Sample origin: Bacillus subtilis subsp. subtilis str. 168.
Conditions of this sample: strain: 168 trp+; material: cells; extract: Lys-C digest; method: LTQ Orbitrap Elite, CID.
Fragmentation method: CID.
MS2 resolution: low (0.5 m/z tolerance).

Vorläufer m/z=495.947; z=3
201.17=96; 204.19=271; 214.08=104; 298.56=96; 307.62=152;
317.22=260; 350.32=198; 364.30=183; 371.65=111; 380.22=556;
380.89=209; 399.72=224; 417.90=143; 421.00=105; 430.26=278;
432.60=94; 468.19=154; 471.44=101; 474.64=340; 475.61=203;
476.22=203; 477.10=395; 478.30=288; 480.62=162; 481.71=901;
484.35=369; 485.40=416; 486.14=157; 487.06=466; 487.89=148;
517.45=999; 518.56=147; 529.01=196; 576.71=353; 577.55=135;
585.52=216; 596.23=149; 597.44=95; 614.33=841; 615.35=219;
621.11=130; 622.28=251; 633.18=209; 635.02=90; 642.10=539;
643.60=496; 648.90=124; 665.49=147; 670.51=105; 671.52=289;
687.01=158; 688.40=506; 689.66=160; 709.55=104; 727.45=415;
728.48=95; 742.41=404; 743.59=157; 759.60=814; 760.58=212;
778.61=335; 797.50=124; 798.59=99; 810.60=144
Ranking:
* ISNDSPIAK[Carbamyl]SLLGK (prob. 0.90)
Cleavages seen: 8 of 13
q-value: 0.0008
Ion assignments: b2 201.17; y2 204.19; y3 317.22; b7(2+) 364.30; y7(2+) 380.22; b8(2+) 399.72; y4 or b4 430.26; y9(2+) or b9(2+) 485.40; y5 517.45; y5 13C 518.56; b10(2+) or y10(2+) 529.01; b11(2+) 585.52; b6 614.33; b6 13C 615.35; b12(2+) 642.10; y12(2+) 643.60; b13(2+) or y6-H2O 670.51; y6-NH3 671.52; y13(2+) 687.01; y6 688.40; b7 727.45; b7 13C 728.48; y7 759.60; y7 13C 760.58